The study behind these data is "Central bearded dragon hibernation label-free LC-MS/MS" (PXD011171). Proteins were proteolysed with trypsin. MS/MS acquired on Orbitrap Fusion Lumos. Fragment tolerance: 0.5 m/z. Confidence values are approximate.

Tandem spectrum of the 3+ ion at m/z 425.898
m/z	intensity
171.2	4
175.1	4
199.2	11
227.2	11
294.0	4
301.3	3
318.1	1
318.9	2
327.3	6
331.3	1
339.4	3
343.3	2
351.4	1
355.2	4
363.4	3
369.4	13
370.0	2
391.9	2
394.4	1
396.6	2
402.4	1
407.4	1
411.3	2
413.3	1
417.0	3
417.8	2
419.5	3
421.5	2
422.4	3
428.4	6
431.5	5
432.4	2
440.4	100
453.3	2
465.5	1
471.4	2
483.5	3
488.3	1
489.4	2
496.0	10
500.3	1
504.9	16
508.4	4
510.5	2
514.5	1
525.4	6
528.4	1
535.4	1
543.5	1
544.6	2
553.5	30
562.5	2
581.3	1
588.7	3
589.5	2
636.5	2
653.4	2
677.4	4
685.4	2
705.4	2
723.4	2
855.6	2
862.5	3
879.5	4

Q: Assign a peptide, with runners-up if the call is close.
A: VAPEPEQPPRR, probability 99%

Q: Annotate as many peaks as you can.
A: 171.2 = b2, 175.1 = y1, 199.2 = b4++, 327.3 = y5++, 369.4 = y9+++, 391.9 = y6++, 428.4 = y3, 440.4 = y7++, 496.0 = y8-H2O++, 504.9 = y8++, 508.4 = y4-NH3, 525.4 = y4, 553.5 = y9++, 653.4 = y5, 862.5 = y7-NH3, 879.5 = y7

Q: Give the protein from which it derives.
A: Synaptopodin 2-like protein (SYNPO2L, A0A6J0TH30), residues 135 to 145.

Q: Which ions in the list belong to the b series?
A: b2 and b4.

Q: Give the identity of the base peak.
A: You are looking at y7++ at m/z 440.4, which corresponds to the last 7 residues (PEQPPRR), charge 2+.